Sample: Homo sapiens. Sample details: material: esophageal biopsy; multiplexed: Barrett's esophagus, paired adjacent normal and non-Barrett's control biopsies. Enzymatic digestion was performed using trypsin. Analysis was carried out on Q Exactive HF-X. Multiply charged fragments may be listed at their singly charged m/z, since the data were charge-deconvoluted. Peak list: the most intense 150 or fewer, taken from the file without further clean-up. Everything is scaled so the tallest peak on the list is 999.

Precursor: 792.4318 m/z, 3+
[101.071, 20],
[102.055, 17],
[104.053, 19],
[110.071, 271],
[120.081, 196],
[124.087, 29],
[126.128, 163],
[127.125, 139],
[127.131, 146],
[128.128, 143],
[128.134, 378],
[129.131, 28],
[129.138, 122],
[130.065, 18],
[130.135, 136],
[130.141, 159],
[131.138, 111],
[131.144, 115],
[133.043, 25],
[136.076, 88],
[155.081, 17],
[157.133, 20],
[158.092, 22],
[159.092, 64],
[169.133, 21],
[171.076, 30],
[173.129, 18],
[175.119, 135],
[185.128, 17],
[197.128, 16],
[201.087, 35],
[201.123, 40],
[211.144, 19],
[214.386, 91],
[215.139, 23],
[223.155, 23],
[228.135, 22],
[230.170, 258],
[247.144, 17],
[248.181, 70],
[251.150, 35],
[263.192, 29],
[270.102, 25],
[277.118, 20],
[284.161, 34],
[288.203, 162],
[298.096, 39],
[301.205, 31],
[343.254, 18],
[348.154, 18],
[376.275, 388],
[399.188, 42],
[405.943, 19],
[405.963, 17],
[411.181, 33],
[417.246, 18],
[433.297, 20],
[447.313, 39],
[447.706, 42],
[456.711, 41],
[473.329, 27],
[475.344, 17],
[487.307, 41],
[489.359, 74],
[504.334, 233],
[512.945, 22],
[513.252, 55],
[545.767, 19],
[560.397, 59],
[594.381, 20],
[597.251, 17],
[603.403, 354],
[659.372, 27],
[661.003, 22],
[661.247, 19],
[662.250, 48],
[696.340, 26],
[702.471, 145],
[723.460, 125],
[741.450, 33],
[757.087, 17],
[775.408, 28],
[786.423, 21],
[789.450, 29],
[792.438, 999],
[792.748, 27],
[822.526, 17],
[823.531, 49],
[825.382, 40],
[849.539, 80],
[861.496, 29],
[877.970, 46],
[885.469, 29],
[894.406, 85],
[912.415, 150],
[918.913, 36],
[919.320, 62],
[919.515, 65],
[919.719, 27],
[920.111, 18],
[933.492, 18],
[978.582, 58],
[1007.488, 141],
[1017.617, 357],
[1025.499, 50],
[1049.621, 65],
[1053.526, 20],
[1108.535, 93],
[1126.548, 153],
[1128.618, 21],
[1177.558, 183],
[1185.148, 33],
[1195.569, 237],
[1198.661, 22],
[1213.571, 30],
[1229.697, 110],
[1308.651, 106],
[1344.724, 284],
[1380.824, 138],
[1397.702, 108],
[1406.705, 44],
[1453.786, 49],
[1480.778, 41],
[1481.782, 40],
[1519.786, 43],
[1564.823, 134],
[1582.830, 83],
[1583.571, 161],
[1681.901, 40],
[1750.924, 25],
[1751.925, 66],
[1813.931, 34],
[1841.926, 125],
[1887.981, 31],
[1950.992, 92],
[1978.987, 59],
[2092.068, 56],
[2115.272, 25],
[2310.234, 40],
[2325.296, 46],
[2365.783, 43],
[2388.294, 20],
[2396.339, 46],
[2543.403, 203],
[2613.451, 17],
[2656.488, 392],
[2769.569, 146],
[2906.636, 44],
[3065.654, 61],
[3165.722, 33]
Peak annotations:
- y1 +K[TMT6plex], 376.275
- y2 +Q, 504.334
- y3 +V, 603.403
- y4 +V, 702.471
- y5 +F, 849.539
- y6 +E, 978.582
- y7 +A, 1049.621
- b4, 696.340
- b5 +E, 825.382
- b6 +S, 912.415
- b7 +I, 1025.499
- b8 +T, 1126.548
- b9 +S, 1213.571
- b11 +LA, 1397.702
- y2-NH3, 487.307
- b6-H2O, 894.406
- b7-H2O, 1007.488
- b8-H2O, 1108.535
- b9-H2O, 1195.569
- b10-H2O, 1308.651
- parent-H2O^3+, 786.423
- int AEF, 348.154
- Q immonium, 101.071
- E immonium, 102.055
- F immonium, 120.081
- Y immonium, 136.076
- whole tag, 230.170
- reporter ion, 126.128
- reporter ion, 127.125
- reporter ion, 127.131
- reporter ion, 128.128
- reporter ion, 128.134
- reporter ion, 129.131
- reporter ion, 129.138
- reporter ion, 130.135
- reporter ion, 130.141
- reporter ion, 131.138
- reporter ion, 131.144
Assignment: [TMT6plex]-YSTDESITSLAEFVVQK[TMT6plex]
How sure: 0.99
Molecular formula: C101[13C]8H173N21[15N]2O35 | Calculated mass: 2374.2674 Da | Matched intensity: 40% | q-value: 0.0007 | From protein: DnaJ homolog subfamily C member 13 (DNAJC13, O75165) | Location: 226-242 | Organism: Homo sapiens | Order not shown by the fragments: Y1-D4